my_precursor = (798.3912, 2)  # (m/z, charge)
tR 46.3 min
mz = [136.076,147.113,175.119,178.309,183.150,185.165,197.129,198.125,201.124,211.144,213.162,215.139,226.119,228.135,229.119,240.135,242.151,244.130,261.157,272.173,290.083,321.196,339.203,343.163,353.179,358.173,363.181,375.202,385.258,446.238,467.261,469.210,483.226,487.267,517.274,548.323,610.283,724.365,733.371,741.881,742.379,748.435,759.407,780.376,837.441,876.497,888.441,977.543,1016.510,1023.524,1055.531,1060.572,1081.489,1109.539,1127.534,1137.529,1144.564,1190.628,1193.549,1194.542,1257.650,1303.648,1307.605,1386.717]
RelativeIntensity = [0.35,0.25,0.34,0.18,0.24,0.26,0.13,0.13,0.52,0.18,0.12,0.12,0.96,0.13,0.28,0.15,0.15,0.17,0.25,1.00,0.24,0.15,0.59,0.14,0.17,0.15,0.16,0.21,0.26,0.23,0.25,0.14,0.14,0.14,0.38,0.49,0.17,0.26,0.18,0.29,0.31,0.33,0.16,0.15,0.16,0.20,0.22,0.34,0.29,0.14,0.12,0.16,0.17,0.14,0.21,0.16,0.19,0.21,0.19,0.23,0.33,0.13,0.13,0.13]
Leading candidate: DINEM[+15.9949]TQSIYIPR
Reliability: very high
Other candidates: n/a
Modified residues: oxidation on M5 | Calculated monoisotopic mass: 1594.7661 Da
Annotated peaks: imm(Y) at 136.076; y1 at 175.119; a2 at 201.124; b2 at 229.119; y2 at 272.173; b3 at 343.163; y3 at 385.258; y4 at 548.323; y6 at 748.435; y7 at 876.497; y8 at 977.543

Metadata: Cleaved with trypsin. Instrument for these spectra: Orbitrap Fusion Lumos.